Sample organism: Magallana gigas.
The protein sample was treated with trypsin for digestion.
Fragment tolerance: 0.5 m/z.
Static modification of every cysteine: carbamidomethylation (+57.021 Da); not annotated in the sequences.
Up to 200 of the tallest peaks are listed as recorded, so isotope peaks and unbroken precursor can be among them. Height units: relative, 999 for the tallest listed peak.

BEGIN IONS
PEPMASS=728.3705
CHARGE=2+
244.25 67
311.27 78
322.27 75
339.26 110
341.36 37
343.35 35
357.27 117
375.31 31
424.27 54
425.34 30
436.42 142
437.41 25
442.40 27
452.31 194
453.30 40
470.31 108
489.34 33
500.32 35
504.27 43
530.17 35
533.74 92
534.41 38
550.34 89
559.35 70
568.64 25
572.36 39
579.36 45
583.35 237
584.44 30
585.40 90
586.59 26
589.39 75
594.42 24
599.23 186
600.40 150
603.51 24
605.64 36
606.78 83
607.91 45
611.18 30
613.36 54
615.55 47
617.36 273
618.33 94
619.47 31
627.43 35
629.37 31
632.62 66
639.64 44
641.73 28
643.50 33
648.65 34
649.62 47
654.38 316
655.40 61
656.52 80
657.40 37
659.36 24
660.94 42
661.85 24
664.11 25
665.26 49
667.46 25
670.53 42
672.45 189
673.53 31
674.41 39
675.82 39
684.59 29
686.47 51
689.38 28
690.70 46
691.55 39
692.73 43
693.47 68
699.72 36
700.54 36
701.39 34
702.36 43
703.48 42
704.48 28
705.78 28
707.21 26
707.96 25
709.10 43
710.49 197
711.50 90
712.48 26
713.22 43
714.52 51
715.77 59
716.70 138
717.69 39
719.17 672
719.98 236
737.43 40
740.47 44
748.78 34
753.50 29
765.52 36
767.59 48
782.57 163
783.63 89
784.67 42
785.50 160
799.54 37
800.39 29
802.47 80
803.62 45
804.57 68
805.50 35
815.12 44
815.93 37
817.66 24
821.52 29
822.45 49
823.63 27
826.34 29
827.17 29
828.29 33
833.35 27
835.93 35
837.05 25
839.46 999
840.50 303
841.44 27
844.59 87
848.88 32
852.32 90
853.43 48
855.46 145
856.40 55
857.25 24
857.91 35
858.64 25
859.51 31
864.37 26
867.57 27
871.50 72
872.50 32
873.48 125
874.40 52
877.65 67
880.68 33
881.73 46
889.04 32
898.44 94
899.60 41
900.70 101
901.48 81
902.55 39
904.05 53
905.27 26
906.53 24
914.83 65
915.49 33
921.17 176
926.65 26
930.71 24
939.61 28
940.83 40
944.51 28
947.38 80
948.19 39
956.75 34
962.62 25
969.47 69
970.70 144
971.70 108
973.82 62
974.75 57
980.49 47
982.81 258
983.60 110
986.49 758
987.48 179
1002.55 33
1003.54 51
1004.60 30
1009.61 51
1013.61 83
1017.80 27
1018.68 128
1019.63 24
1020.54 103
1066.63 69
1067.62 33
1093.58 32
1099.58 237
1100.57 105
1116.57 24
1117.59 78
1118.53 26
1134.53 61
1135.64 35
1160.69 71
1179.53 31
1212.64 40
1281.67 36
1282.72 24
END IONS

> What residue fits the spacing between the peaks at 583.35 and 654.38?
Observed difference: 71.03. Matching residue: alanine (A). Residue mass: 71.04.

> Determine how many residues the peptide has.
Length: 12 residues.

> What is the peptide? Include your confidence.
#1 ENILFGQAFNFR, probability 0.99

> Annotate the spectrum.
| m/z | ion |
|---|---|
| 839.46 | y(7) |
| 986.49 | y(8) |
| 719.17 | precursor-H2O^2+ |
| 654.38 | y(5) |
| 840.50 | y(7) M+1 |
| 617.36 | b(5) |
| 583.35 | y(4) |
| 1099.58 | y(9) |
| 452.31 | b(4)-H2O |
| 987.48 | y(8) M+1 |
| 782.57 | y(6) |
| 785.50 | b(7)-NH3 |
| 855.46 | b(8)-H2O |
| 436.42 | y(3) |
| 873.48 | b(8) |
| 357.27 | b(3) |
| 339.26 | b(3)-H2O |
| 470.31 | b(4) |
| 1100.57 | y(9) M+1 |
| 1020.54 | b(9) |
| 618.33 | b(5) M+1 |
| 550.34 | y(9)^2+ |
| 783.63 | y(6) M+1 |
| 606.78 | y(10)^2+ |
| 802.47 | b(7) |
| 1117.59 | b(10)-NH3 |
| 589.39 | a(5) |
| 322.27 | y(2) |
| 1134.53 | b(10) |
| 655.40 | y(5) M+1 |
| 874.40 | b(8) M+1 |
| 1003.54 | b(9)-NH3 |
| 803.62 | b(7) M+1 |
| 674.41 | b(6) |
| 1281.67 | b(11) |
| 1135.64 | b(10) M+1 |
| 1002.55 | b(9)-H2O |
| 1004.60 | b(9)-NH3 M+1 |
| 584.44 | y(4) M+1 |
| 1118.53 | b(10)-NH3 M+1 |
| 437.41 | y(3) M+1 |
| 1282.72 | b(11) M+1 |
| 1116.57 | b(10)-H2O |